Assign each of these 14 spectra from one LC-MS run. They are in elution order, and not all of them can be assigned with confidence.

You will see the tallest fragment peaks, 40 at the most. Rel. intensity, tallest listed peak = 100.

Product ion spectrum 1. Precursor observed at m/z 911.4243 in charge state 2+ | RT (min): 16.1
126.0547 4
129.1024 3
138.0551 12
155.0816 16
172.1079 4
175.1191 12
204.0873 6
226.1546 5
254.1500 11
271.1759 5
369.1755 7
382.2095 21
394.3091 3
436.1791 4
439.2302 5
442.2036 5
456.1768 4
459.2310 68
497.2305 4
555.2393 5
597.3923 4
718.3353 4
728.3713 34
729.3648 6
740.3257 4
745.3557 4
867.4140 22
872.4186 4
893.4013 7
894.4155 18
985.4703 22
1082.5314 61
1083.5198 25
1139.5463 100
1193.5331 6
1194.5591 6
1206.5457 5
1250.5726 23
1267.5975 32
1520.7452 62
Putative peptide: DGEPGVQGPP(+15.99)GSP(+15.99)GVP(+15.99)GNR (likely, 75%)
What each peak is: 175.1191 is y1; 459.2310 is y4; 728.3713 is y7; 872.4186 is y9; 985.4703 is y10; 1082.5314 is y11; 1139.5463 is y12; 1267.5975 is y13; 1520.7452 is y16; 456.1768 is b5; 555.2393 is b6; 740.3257 is b8; 442.2036 is y4-NH3; 1250.5726 is y13-NH3; 155.0816 is internal PG; 254.1500 is internal PGV; 382.2095 is internal PGVQ; 439.2302 is internal PGVQG

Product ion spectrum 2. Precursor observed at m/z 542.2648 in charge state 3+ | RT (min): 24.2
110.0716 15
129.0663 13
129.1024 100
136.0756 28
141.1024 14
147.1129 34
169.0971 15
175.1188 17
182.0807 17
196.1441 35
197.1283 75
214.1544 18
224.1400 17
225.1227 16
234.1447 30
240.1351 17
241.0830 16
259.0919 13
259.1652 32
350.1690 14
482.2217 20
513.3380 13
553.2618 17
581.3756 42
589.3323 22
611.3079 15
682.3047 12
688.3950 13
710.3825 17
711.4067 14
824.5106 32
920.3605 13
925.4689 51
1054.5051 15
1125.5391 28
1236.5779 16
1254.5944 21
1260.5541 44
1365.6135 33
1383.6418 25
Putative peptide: QLEEAESQVNQLSK and a sodium ion in place of a proton (+21.982 Da), position not fixed by the fragments (probable, 90%)
What each peak is: 147.1129 is y1; 234.1447 is y2; 589.3323 is y5; 688.3950 is y6; 1054.5051 is y9; 1125.5391 is y10; 1254.5944 is y11; 1383.6418 is y12; 129.1024 is y1-H2O; 1236.5779 is y11-H2O; 1365.6135 is y12-H2O; 224.1400 is b2-H2O; 225.1227 is b2-NH3; 482.2217 is b4-H2O; 553.2618 is b5-H2O; 920.3605 is b8-NH3; 1260.5541 is b11-H2O; 214.1544 is a2

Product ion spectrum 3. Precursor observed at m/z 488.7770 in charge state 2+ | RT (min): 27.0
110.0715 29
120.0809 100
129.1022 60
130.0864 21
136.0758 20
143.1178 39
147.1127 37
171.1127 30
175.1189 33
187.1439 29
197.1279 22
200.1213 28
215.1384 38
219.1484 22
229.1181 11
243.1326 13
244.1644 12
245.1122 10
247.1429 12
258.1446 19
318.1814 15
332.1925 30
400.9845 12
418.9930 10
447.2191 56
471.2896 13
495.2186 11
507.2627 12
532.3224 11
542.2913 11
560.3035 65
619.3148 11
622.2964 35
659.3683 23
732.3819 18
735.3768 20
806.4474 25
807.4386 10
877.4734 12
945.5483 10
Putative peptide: VAFVLN(+0.98)GQK (confident, 99%)
Molecular formula: C45H73N11O13
Precursor error: +0.5 ppm
Order taken from the database: G7-Q8
What each peak is: 147.1127 is y1; 332.1925 is y3; 447.2191 is y4; 560.3035 is y5; 659.3683 is y6; 806.4474 is y7; 877.4734 is y8; 171.1127 is b2; 318.1814 is b3; 129.1022 is y1-H2O; 130.0864 is y1-NH3; 258.1446 is y2-NH3; 143.1178 is a2; 219.1484 is internal FV-CO; 229.1181 is internal LN(+0.98); 247.1429 is internal FV; 120.0809 is immonium F

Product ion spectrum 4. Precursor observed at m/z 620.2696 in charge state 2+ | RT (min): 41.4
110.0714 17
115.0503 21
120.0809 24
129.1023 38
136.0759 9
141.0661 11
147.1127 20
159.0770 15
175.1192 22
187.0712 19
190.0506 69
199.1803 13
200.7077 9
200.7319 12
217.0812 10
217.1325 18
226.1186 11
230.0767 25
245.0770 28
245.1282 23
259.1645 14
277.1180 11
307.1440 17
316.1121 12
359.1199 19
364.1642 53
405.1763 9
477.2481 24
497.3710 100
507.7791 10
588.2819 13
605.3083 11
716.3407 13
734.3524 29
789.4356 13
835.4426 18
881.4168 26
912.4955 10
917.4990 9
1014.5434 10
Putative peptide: (+43.01)-ADEFEQIGC(+57.02)K (probable, 85%)
Molecular formula: C51H78N14O20S
Precursor error: +0.7 ppm
Order taken from the database: none
What each peak is: 147.1127 is y1; 307.1440 is y2; 364.1642 is y3; 477.2481 is y4; 605.3083 is y5; 734.3524 is y6; 881.4168 is y7; 115.0503 is b1; 230.0767 is b2; 359.1199 is b3; 129.1023 is y1-H2O; 588.2819 is y5-NH3; 716.3407 is y6-H2O; 405.1763 is internal FEQ; 120.0809 is immonium F

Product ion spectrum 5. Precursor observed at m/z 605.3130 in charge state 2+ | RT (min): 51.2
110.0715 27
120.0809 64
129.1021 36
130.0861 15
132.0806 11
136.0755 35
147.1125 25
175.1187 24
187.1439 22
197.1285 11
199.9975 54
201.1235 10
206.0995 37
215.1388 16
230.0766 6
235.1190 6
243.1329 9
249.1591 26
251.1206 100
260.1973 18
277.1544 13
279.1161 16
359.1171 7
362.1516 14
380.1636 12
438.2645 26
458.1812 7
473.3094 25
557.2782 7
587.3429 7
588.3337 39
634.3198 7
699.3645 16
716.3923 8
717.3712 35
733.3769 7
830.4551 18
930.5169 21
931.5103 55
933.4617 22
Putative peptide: MFTIEN(+0.98)NVLK (probable, 95%); alternatively MFTIENN(+0.98)VLK (unlikely, 5%)
The site of the modification is ambiguous.
Molecular formula: C54H88N12O17S
Precursor error: +0.3 ppm
Order taken from the database: M1-F2, N7-V8
What each peak is (first sequence): 147.1125 is y1; 260.1973 is y2; 473.3094 is y4; 588.3337 is y5; 717.3712 is y6; 830.4551 is y7; 931.5103 is y8; 279.1161 is b2; 380.1636 is b3; 129.1021 is y1-H2O; 130.0861 is y1-NH3; 699.3645 is y6-H2O; 362.1516 is b3-H2O; 251.1206 is a2; 187.1439 is internal TI-CO; 197.1285 is internal TI-H2O; 215.1388 is internal TI; 230.0766 is internal N(+0.98)N; 243.1329 is internal IE; 359.1171 is internal EN(+0.98)N; 120.0809 is immonium F

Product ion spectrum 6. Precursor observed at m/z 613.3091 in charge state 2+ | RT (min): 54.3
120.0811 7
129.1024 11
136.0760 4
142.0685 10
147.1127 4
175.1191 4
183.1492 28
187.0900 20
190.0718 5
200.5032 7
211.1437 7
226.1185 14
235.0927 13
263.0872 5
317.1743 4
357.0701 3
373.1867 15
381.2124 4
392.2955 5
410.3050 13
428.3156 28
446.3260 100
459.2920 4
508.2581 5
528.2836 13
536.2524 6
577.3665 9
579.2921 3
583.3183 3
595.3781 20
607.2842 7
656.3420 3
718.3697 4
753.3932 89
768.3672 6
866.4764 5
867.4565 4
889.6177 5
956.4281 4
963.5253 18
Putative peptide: MMPLPQFYAK (confident, 99%)
Molecular formula: C58H88N12O13S2
Precursor error: +0.1 ppm
Specificity: one end was not made by the enzyme
Order taken from the database: Y8-A9
What each peak is: 147.1127 is y1; 381.2124 is y3; 528.2836 is y4; 656.3420 is y5; 753.3932 is y6; 866.4764 is y7; 963.5253 is y8; 263.0872 is b2; 129.1024 is y1-H2O; 235.0927 is a2; 373.1867 is internal PQF; 536.2524 is internal PQFY; 607.2842 is internal PQFYA; 120.0811 is immonium F; 136.0760 is immonium Y

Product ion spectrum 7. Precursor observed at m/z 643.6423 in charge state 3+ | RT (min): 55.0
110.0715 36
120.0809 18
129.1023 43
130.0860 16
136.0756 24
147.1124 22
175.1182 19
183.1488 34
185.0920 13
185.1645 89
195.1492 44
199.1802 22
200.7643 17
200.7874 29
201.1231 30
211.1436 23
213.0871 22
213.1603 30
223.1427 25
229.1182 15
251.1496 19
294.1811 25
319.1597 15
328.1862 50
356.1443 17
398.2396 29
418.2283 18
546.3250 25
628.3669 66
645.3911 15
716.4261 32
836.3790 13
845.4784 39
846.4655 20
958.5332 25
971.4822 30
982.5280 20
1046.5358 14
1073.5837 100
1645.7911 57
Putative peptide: APDPEEIVLEGEETPGPK, carrying a sodium ion in place of a proton (+21.982 Da) at an undetermined site (possible, 40%)
What each peak is: 147.1124 is y1; 398.2396 is y4; 836.3790 is y8; 1645.7911 is y15; 129.1023 is y1-H2O; 130.0860 is y1-NH3

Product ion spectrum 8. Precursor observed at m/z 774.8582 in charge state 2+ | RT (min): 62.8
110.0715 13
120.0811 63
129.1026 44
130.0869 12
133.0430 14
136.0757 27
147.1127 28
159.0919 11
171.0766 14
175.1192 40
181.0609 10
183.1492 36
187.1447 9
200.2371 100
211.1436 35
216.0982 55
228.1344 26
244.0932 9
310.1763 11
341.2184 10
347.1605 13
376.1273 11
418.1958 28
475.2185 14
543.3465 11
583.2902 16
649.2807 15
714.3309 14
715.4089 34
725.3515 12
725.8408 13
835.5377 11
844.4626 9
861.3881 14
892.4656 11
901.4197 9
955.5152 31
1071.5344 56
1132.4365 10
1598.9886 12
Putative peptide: SQC(+57.02)TPLFMC(+57.02)IYK via the M+1 peak (confident, 99%)
Molecular formula: C68H106N16O19S3
Order taken from the database: S1-Q2, P5-F7, C9-I10
What each peak is: 147.1127 is y1; 310.1763 is y2; 583.2902 is y4; 714.3309 is y5; 1071.5344 is y8; 216.0982 is b2; 376.1273 is b3; 129.1026 is y1-H2O; 130.0869 is y1-NH3; 649.2807 is internal PLFMC(+57.02); 120.0811 is immonium F; 133.0430 is immonium C(cam); 136.0757 is immonium Y

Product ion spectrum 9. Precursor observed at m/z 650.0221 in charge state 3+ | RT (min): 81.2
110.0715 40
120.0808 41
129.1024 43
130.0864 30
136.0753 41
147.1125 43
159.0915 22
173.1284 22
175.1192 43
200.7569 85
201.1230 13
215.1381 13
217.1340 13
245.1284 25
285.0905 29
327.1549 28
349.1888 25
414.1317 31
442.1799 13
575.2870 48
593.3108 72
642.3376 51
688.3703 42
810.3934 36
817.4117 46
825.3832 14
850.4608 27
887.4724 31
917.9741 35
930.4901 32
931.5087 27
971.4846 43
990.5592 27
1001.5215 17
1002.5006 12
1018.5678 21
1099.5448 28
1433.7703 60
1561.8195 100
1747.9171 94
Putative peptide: unknown

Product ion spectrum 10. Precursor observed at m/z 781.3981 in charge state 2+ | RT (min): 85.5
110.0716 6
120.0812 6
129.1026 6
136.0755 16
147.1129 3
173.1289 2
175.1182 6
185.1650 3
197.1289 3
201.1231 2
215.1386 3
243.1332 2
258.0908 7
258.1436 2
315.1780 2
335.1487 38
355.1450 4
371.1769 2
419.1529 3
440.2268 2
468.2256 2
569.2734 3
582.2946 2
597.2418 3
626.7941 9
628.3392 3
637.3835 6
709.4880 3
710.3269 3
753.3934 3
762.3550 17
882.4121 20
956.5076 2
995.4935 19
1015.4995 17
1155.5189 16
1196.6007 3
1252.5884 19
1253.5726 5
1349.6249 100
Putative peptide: VIPPC(+57.02)LTAIFDC(+57.02)R (confident, 99%)
Molecular formula: C69H112N18O19S2
Precursor error: +1.5 ppm
Specificity: one end was not made by the enzyme
Order taken from the database: V1-I2, T7-A8, F10-D11
What each peak is: 175.1182 is y1; 335.1487 is y2; 597.2418 is y4; 710.3269 is y5; 882.4121 is y7; 995.4935 is y8; 1155.5189 is y9; 1252.5884 is y10; 626.7941 is y10^2+; 1349.6249 is y11; 185.1650 is a2; 197.1289 is internal LT-H2O; 215.1386 is internal LT; 258.0908 is internal PC(+57.02); 355.1450 is internal PPC(+57.02); 468.2256 is internal IPPC(+57.02); 569.2734 is internal PPC(+57.02)LT; 120.0812 is immonium F

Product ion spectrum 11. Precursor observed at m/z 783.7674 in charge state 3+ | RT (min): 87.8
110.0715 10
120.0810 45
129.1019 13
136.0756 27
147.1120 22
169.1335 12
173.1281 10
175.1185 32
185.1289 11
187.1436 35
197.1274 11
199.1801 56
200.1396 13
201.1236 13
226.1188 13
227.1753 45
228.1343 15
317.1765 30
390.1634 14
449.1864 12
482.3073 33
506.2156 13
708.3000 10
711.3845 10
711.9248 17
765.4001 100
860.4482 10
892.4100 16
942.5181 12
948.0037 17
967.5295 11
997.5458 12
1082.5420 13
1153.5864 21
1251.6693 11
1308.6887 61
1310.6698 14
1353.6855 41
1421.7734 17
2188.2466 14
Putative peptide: LLEVN(+0.98)GTSLLGATHQEAVNILR (probable, 85%)
Molecular formula: C102H173N29O34
Precursor error: +4.4 ppm
Order taken from the database: N5-L9, A12-H14, Q15-L21
What each peak is: 175.1185 is y1; 942.5181 is y8; 1251.6693 is y11; 1308.6887 is y12; 1421.7734 is y13; 711.3845 is y13^2+; 948.0037 is y18^2+; 997.5458 is y19^2+; 227.1753 is b2; 199.1801 is a2; 110.0715 is immonium H

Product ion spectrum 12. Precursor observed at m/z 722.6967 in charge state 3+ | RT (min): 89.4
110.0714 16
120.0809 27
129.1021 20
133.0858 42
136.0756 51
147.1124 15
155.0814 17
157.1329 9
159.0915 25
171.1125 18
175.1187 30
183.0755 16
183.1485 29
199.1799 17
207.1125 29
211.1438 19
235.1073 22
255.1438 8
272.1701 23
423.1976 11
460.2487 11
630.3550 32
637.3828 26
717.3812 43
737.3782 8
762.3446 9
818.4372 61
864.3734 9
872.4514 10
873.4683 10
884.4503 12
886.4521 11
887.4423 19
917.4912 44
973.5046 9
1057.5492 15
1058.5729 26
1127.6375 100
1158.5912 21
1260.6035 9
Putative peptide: AYLDGSNWMPIVTSGISTPR via the M+1 peak (probable, 90%)
Molecular formula: C96H149N25O30S
Order taken from the database: A1-Y2, L3-M9, P10-I11, G15-I16, S17-T18
What each peak is: 175.1187 is y1; 272.1701 is y2; 460.2487 is y4; 630.3550 is y6; 717.3812 is y7; 818.4372 is y8; 917.4912 is y9; 1127.6375 is y11; 235.1073 is b2; 255.1438 is y2-NH3; 207.1125 is a2; 171.1125 is internal GI; 183.1485 is internal PI-CO; 211.1438 is internal PI; 136.0756 is immonium Y; 159.0915 is immonium W

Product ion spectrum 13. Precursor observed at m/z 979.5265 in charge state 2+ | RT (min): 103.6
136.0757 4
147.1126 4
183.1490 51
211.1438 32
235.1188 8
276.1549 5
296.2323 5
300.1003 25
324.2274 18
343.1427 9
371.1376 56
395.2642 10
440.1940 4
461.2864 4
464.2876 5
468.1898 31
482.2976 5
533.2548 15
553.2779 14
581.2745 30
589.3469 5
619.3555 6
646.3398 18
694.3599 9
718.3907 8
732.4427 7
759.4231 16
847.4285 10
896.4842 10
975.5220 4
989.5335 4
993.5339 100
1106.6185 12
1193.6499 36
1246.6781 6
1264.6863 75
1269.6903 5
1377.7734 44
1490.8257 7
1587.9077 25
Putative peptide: C(+39.99)VGAPLIASLPHLLGAEEK (likely, 70%)
What each peak is: 147.1126 is y1; 276.1549 is y2; 533.2548 is y5; 646.3398 is y6; 759.4231 is y7; 896.4842 is y8; 993.5339 is y9; 1106.6185 is y10; 1193.6499 is y11; 1264.6863 is y12; 1377.7734 is y13; 1587.9077 is y15; 300.1003 is b3; 371.1376 is b4; 468.1898 is b5; 581.2745 is b6; 694.3599 is b7; 975.5220 is y9-H2O; 1246.6781 is y12-H2O; 343.1427 is a4; 440.1940 is a5; 553.2779 is a6; 183.1490 is internal PL-CO; 211.1438 is internal PL; 235.1188 is internal PH; 324.2274 is internal PLI; 395.2642 is internal APLI; 461.2864 is internal LPHL; 482.2976 is internal PLIAS; 589.3469 is internal PHLLGA

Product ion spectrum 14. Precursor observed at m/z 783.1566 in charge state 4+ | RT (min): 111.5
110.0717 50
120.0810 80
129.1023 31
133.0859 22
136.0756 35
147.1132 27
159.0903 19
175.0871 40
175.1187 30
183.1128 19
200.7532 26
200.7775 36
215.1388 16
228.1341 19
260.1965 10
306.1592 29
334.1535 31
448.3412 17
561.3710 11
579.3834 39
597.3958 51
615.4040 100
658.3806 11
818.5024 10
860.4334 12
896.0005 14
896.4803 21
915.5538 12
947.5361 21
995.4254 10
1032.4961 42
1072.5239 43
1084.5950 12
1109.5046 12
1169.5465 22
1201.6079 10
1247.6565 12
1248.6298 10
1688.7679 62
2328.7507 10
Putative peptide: LNQDQEHFLVNPYGLLYHEVTASSLIK via the M+1 peak (likely, 80%); alternatively LNQDQEHFLVN(+0.98)PYGLLYHEVTASSLIK (unlikely, 5%)
The 1 Da shift has two readings: isotope or deamidation.
What each peak is (first sequence): 147.1132 is y1; 260.1965 is y2; 818.5024 is y8; 947.5361 is y9; 1084.5950 is y10; 1247.6565 is y11; 896.0005 is y16^2+; 228.1341 is b2; 129.1023 is y1-H2O; 995.4254 is b8-NH3; 110.0717 is immonium H; 120.0810 is immonium F; 136.0756 is immonium Y

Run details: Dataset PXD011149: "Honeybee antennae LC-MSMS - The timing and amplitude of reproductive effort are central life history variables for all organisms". The sample material stems from Apis mellifera. Digestion of the proteins employed trypsin. Mass spectrometer used: Q Exactive.